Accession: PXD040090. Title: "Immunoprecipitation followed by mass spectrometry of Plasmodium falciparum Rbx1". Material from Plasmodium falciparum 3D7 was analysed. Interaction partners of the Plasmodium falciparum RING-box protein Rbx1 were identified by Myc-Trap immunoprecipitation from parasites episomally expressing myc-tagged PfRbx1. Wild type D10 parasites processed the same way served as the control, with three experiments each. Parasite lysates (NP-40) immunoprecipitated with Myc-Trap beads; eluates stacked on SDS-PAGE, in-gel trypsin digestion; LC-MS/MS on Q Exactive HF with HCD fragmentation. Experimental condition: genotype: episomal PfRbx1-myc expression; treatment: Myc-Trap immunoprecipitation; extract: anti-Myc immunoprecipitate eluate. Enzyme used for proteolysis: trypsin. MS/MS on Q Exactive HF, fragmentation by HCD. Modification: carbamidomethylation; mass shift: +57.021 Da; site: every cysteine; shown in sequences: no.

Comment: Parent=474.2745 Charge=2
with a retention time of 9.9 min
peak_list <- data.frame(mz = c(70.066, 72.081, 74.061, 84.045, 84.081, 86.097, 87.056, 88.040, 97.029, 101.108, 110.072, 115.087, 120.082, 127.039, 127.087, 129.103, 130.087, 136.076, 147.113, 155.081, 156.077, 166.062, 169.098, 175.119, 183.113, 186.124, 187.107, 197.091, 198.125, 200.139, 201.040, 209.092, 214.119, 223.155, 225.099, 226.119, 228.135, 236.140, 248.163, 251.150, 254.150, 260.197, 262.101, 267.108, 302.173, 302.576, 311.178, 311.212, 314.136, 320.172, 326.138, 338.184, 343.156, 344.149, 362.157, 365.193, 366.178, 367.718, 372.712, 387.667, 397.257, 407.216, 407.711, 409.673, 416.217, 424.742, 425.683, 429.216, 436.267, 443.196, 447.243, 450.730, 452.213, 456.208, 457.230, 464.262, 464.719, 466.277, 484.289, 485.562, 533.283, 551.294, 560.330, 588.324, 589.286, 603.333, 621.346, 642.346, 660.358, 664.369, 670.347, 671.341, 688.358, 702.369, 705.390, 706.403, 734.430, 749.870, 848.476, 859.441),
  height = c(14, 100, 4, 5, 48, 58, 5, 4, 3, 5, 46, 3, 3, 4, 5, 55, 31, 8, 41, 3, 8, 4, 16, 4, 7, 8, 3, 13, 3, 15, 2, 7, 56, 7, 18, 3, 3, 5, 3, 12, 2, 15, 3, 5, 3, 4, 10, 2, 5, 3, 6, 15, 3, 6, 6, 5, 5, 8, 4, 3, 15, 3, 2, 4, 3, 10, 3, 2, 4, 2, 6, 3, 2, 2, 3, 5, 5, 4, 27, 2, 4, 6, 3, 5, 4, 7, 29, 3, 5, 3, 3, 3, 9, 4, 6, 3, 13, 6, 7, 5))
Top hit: VNIHSHIK [0.99]
PTMs: none
Monoisotopic mass: 946.5348 Da
Precursor mass error: -0.4 ppm
Matched intensity: 75%
Cleavages seen: 7 of 7
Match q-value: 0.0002
Taxon: Plasmodium falciparum
Fragment matches: immonium V = 72.081; immonium K-NH3 = 84.081; immonium L/I = 86.097; immonium N = 87.056; immonium K = 101.108; immonium H = 110.072; y1-H2O = 129.103; y1-NH3 = 130.087; y1 = 147.113; a2 = 186.124; b2-NH3 = 197.091; int NI-CO = 200.139; b2 = 214.119; int IH-CO = 223.155; int HS = 225.099; int NI = 228.135; int IH = 251.150; y2 = 260.197; y5-H2O++ = 302.173; y5++ = 311.178; int IHS-H2O = 320.172; int IHS = 338.184; int HSH-H2O = 344.149; int HSH = 362.157; int NIH = 365.193; y6++ = 367.718; y3 = 397.257; y7++ = 424.742; a4 = 436.267; b4 = 464.262; y4-H2O = 466.277; y4 = 484.289; b5-H2O = 533.283; b5 = 551.294; y5-H2O = 603.333; y5 = 621.346; a6 = 660.358; b6-H2O = 670.347; b6 = 688.358; y6 = 734.430; y7 = 848.476